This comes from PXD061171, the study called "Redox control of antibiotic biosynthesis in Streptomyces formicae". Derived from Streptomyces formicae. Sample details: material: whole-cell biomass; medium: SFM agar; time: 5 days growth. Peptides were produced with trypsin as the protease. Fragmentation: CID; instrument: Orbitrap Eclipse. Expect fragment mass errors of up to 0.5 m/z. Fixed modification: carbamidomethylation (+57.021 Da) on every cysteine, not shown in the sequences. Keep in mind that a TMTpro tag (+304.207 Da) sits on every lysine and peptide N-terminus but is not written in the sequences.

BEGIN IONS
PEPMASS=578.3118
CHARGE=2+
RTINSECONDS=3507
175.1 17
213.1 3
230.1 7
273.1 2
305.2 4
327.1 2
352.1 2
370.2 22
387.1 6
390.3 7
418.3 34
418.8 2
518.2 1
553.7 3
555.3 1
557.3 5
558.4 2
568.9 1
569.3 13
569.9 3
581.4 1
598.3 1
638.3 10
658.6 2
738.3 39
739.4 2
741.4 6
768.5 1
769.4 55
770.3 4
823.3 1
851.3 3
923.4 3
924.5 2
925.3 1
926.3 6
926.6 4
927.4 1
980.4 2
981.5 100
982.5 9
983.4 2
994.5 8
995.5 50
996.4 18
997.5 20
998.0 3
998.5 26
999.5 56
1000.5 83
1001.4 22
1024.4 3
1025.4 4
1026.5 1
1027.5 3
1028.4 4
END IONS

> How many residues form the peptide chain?
7 residues in total.

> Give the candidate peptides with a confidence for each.
IYGMPDR (secure)

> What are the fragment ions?
- 175.1: y1
- 370.2: y3-NH3 or y6²⁺
- 387.1: y3
- 390.3: a1
- 418.3: b1
- 557.3: y5-H2O
- 558.4: y5-H2O M+1
- 569.3: prec-H2O²⁺
- 638.3: b3
- 738.3: y6
- 739.4: y6 M+1
- 741.4: a4
- 769.4: b4
- 770.3: b4 M+1
- 981.5: b6
- 982.5: b6 M+1